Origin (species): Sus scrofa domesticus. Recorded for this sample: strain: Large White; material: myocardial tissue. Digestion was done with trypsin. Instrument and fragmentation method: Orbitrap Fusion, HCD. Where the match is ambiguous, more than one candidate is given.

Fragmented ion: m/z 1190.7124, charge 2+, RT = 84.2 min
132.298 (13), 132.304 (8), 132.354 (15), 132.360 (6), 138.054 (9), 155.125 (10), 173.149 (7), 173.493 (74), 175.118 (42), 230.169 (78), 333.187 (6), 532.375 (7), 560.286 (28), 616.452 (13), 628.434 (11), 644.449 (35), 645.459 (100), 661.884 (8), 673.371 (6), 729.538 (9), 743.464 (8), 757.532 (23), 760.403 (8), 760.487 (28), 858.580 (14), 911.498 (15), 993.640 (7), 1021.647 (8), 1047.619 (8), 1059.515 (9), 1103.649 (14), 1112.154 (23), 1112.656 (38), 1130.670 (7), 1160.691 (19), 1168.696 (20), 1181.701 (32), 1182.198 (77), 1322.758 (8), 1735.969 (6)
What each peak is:
| m/z | ion |
|---|---|
| 645.459 | y3 |
| 230.169 | whole tag |
| 1182.198 | precursor-NH3++ |
| 175.118 | y1 |
| 1112.656 | y7-H2O |
| 644.449 | b2 |
| 1181.701 | precursor-H2O++ |
| 760.487 | y4 |
| 757.532 | b3 |
| 1103.649 | b13++ |
| 858.580 | b4 |
| 616.452 | a2 |
| 628.434 | y3-NH3 |
| 729.538 | a3 |
| 1021.647 | b5 |
| 743.464 | y4-NH3 |
| 1047.619 | y13++ |
| 532.375 | y2 |
| 1130.670 | y7 |
| 1735.969 | b11 |
Matches:
1. [TMT6plex]-GK[TMT6plex]LTYTQQLEDLK[TMT6plex]R 0.99
Modifications: a TMT 6/10/11-plex tag on the N-terminus, a TMT 6/10/11-plex tag on K2 and a TMT 6/10/11-plex tag on K13 | Elemental formula: C98[13C]12H185N24[15N]3O30 | Share of listed intensity explained: 65% | Cleavages seen: 10 of 13 | Neutral mass: 2379.410 Da | Stretches of unproven order: T6-Q7, Q8-E10
Probably co-isolated: [TMT6plex]-AGSDISPSDK[TMT6plex]YGLAVEGTR (2+, m/z 1191.14): y3 333.187, b4 560.286, b5 673.371, b6 760.403, b9 1059.515, y10 1322.758